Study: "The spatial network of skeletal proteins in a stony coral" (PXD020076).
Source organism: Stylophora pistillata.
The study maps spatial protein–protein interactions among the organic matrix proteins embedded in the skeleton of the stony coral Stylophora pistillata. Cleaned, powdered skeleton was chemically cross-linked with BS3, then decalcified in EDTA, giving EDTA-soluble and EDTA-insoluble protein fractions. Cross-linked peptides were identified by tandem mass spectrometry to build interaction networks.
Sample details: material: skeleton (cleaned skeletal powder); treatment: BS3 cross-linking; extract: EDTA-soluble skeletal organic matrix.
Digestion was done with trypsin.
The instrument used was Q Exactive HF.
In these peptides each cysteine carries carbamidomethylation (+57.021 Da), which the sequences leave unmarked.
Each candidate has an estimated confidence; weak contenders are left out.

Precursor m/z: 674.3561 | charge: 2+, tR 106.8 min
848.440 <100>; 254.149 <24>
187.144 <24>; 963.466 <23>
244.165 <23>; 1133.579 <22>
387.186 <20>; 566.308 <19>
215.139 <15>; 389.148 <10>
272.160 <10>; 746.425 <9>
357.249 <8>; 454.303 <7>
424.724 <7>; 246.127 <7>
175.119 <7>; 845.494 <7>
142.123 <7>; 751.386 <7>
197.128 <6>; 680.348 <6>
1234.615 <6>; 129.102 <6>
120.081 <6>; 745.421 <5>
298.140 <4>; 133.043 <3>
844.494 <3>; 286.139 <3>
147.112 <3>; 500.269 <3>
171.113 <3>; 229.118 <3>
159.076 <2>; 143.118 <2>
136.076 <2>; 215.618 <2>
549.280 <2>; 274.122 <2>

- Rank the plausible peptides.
  ITGLDPANPFFR
Confidence: confident

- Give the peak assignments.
  y1 = 175.119; y4 = 566.308; y5 = 680.348; y6 = 751.386; y7 = 848.440; y7 2+ = 424.724; y8 = 963.466; y10 = 1133.579; y11 = 1234.615; b2 = 215.139; b3 = 272.160; b5 = 500.269; y4-NH3 = 549.280; b2-H2O = 197.128; b3-H2O = 254.149; a2 = 187.144; a3 = 244.165; internal GL-CO = 143.118; internal TG = 159.076; internal GL = 171.113; internal LD = 229.118; internal GLD = 286.139; internal TGLD = 387.186; imm. F = 120.081

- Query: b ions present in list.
  b2, b3 and b5.

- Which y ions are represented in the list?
  y1, y4, y5, y6, y7, y8, y10 and y11.

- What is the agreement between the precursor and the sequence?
  The m/z calculates to 674.3564, so the error is -0.5 ppm.